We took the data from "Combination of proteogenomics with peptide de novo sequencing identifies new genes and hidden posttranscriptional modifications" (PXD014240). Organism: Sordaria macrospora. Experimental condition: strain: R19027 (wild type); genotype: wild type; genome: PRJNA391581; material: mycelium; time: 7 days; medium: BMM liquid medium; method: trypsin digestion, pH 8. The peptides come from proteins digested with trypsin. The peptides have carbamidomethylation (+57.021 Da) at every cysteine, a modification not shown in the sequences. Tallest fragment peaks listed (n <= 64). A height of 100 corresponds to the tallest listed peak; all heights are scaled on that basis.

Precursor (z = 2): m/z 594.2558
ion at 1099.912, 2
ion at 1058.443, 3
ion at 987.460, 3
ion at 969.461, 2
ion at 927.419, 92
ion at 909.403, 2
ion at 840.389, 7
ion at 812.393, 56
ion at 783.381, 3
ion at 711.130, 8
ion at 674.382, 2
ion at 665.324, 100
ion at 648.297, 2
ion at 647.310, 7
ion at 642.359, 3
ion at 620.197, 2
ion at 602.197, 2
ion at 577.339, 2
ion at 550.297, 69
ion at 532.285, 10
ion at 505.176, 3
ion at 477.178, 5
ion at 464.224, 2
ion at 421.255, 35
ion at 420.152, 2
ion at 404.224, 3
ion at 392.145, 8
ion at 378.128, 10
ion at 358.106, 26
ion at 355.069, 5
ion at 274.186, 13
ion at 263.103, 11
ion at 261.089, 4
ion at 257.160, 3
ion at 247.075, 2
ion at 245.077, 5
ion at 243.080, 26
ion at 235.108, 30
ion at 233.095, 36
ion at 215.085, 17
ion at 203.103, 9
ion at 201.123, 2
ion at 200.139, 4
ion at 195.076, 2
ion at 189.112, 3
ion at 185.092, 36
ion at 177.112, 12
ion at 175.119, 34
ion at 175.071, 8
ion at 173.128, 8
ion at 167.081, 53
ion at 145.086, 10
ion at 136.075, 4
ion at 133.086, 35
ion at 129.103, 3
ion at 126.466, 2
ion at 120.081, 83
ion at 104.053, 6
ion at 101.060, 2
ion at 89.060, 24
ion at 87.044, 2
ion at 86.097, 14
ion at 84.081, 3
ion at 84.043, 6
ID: EMDFDEFVR - 0.99
Molecular formula: C52H74N12O18S
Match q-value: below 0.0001
Order not shown by the fragments: E1-M2
Marked peaks:
665.324	y5
927.419	y7
120.081	imm F
550.297	y4
812.393	y6
233.095	a2
421.255	y3
175.119	y1
235.108	int. DF-CO
243.080	b2-H2O
358.106	b3-H2O
274.186	y2
263.103	int. DF
378.128	int. DFD
532.285	y4-H2O
392.145	int. FDE
647.310	y5-H2O
84.043	imm E-H2O
104.053	imm M
245.077	int. DE
261.089	b2
257.160	y2-NH3
505.176	b4-H2O
404.224	y3-NH3
648.297	y5-NH3
909.403	y7-H2O
247.075	int. MD
620.197	b5-H2O